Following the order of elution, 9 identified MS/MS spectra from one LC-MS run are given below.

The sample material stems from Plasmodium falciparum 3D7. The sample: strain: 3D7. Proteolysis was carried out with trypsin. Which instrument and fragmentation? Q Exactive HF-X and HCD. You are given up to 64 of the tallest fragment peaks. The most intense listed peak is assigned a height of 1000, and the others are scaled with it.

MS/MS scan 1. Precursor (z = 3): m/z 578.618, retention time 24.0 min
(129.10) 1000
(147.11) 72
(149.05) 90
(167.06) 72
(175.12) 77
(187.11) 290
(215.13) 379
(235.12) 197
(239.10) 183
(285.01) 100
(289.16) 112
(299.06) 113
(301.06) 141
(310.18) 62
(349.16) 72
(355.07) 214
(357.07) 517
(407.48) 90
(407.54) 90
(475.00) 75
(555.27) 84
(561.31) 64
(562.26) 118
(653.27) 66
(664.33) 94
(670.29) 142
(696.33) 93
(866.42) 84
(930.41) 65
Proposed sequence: DVKPHNIM(ox)IDHENR - 90%
Matched intensity: 23%; From protein: non-specific serine/threonine protein kinase (PF3D7_1108400, Q8IIR9)
Matched peaks: 175.12 (y1), 187.11 (a2), 289.16 (y2), 555.27 (y4), 653.27 (y5-NH3), 664.33 (y11-CH4SO++), 670.29 (y5), 696.33 (y11++), 866.42 (y7-CH4SO), 930.41 (y7)

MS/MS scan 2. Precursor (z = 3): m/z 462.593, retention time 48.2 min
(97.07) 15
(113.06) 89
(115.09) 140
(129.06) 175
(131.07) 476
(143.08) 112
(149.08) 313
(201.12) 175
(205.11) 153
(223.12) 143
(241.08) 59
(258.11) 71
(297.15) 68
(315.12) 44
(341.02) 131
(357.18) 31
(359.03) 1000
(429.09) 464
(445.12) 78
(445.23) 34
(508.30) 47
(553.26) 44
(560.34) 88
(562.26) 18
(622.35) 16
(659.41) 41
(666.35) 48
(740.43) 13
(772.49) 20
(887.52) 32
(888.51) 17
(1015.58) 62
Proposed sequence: AADIGADLVGKVEK - 90%
Matched intensity: 15%; From protein: H(+)-exporting diphosphatase (PF3D7_1235200, Q8I570)
Matched peaks: 115.09 (a2), 143.08 (b2), 258.11 (b3), 508.30 (y10++), 560.34 (y5), 622.35 (y12++), 659.41 (y6), 772.49 (y7), 887.52 (y8), 1015.58 (y10)

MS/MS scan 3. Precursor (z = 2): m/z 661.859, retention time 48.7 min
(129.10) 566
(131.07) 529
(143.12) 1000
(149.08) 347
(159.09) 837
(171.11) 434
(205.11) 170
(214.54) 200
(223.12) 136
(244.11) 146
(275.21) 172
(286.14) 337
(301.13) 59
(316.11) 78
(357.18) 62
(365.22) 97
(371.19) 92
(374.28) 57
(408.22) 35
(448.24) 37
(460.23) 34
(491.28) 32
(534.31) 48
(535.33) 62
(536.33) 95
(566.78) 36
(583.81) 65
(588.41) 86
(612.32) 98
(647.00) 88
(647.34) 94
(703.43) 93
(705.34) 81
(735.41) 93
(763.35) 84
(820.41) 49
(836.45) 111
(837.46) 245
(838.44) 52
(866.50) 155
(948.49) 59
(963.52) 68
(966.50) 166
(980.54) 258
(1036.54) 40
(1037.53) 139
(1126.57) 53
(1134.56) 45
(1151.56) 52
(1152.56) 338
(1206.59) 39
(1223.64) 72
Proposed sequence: VGWNYDTLVKK - 99%
Matched intensity: 30%; From protein: 60S ribosomal protein L13, putative (PF3D7_1004000, Q8IJZ7)
Matched peaks: 129.10 (a2), 159.09 (imm. W), 275.21 (y2), 374.28 (y3), 583.81 (y9++), 588.41 (y5), 612.32 (y10++), 703.43 (y6), 866.50 (y7), 963.52 (y8-NH3), 980.54 (y8), 1223.64 (y10)

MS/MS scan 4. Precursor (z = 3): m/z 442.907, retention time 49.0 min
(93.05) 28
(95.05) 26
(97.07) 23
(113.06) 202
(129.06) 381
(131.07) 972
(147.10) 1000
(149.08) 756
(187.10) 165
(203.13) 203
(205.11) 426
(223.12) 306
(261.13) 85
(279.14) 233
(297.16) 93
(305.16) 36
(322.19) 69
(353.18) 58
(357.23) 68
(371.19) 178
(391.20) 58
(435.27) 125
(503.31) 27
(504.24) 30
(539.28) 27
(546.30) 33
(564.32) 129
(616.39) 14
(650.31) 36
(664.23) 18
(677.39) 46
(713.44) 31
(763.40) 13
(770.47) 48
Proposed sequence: KEYTQLEIFR - 90%
Matched intensity: 9%; From protein: Eukaryotic translation initiation factor 3 subunit B (PF3D7_0517700, Q8I3T1)
Matched peaks: 305.16 (y2-NH3), 322.19 (y2), 435.27 (y3), 504.24 (b4-H2O), 546.30 (y4-H2O), 564.32 (y4), 650.31 (b5), 677.39 (y5), 763.40 (b6)

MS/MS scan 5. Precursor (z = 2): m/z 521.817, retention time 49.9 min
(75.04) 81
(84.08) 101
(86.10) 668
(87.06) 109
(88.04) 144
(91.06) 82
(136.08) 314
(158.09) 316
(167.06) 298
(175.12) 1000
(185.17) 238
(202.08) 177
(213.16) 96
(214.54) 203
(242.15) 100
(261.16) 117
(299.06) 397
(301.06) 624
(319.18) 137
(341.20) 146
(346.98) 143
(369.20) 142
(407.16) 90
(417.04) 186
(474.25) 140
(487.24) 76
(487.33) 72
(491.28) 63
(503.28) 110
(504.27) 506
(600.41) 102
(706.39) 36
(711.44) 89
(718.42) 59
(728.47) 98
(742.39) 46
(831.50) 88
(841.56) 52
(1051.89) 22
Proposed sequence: NSIQIILNK - 99%
Matched intensity: 21%; From protein: Nucleolar complex protein 2, putative (PF3D7_1340300, Q8IDT3)
Matched peaks: 84.08 (imm. K-NH3), 86.10 (imm. L/I), 87.06 (a1), 202.08 (b2), 261.16 (y2), 487.33 (y4), 600.41 (y5), 711.44 (y6-NH3), 728.47 (y6), 841.56 (y7)

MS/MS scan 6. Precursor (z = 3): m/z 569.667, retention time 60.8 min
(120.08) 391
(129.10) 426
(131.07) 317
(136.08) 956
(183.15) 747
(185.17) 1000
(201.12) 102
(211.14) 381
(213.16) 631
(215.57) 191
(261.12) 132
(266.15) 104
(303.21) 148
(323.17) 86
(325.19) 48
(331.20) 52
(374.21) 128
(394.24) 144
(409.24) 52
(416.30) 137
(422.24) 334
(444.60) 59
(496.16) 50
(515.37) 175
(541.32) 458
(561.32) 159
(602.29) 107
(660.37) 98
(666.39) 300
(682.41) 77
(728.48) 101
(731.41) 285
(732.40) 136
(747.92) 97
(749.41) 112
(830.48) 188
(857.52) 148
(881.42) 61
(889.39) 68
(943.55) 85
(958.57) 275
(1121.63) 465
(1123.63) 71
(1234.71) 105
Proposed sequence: VLYPIYTENVVLKR - 99%
Matched intensity: 64%; From protein: Rhomboid-like protease (PF3D7_0506900, Q8I433)
Matched peaks: 136.08 (imm. Y), 183.15 (internal PI-CO), 185.17 (a2), 211.14 (internal PI), 213.16 (b2), 261.12 (internal YP), 303.21 (y2), 374.21 (internal LYP), 416.30 (y3), 444.60 (y11+++), 515.37 (y4), 561.32 (y9++), 666.39 (y11++), 728.48 (y6), 731.41 (b6-H2O), 747.92 (y12++), 749.41 (b6), 857.52 (y7), 958.57 (y8), 1121.63 (y9), 1234.71 (y10)

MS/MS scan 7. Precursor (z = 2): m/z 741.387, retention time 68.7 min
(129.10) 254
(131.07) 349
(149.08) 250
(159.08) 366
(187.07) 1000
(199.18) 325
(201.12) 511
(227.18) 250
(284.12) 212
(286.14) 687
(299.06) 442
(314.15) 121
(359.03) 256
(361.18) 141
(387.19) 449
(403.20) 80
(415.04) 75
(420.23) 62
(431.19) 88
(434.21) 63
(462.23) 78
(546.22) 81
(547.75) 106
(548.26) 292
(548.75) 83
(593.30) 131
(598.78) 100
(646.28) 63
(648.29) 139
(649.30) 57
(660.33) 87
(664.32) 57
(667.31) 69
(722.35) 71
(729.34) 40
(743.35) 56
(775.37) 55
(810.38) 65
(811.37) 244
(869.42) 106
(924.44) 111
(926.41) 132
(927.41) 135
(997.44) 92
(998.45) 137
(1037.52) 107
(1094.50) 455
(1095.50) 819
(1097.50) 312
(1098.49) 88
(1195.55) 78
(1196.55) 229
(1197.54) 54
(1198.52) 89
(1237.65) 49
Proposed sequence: LMSILLYGENGSGK - 90%
Matched intensity: 10%; From protein: Vesicle-fusing ATPase (PF3D7_0303000, O77313)
Matched peaks: 129.10 (y1-H2O), 314.15 (b3-H2O), 462.23 (y5), 648.29 (y7), 811.37 (y8), 924.44 (y9), 1037.52 (y10), 1237.65 (y12)

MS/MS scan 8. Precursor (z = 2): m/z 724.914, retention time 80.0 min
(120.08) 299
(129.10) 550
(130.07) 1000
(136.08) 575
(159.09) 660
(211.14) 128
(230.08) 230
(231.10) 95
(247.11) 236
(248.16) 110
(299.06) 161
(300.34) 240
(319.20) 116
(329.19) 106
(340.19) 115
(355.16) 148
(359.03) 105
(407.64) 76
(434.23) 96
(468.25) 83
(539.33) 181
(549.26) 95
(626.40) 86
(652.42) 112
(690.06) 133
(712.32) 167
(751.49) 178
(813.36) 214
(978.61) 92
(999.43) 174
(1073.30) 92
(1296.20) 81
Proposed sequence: DNIQNIVLPIPGR - 90%
Matched intensity: 13%; From protein: Large subunit GTPase 1, putative (PF3D7_1431300, Q8ILF2)
Matched peaks: 230.08 (b2), 329.19 (y3), 539.33 (y5), 652.42 (y6), 751.49 (y7), 978.61 (y9)

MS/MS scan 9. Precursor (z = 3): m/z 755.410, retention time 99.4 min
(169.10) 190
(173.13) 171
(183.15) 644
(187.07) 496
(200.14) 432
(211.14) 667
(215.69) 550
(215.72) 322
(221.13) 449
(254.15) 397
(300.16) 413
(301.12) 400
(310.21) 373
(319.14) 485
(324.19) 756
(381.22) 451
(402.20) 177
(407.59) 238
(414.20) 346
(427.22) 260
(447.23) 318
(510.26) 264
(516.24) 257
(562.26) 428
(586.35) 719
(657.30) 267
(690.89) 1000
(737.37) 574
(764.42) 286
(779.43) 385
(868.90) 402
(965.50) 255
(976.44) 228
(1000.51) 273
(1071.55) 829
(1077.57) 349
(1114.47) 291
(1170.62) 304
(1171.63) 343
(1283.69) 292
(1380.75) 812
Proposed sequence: (pyro)-QVLGENLFPLVANYHPTLAGK - 99%
Matched intensity: 60%; From protein: Polyadenylate-binding protein (PF3D7_1224300, Q8I5H4)
Matched peaks: 183.15 (internal PL-CO), 187.07 (internal GE), 211.14 (internal PL), 300.16 (internal LGE), 301.12 (internal GEN), 324.19 (b3), 381.22 (b4), 414.20 (internal LGEN), 510.26 (b5), 586.35 (y6), 690.89 (y13++), 737.37 (b7), 764.42 (y14++), 1000.51 (y9), 1071.55 (y10), 1077.57 (b10-NH3), 1170.62 (y11), 1171.63 (y11 13C), 1283.69 (y12), 1380.75 (y13)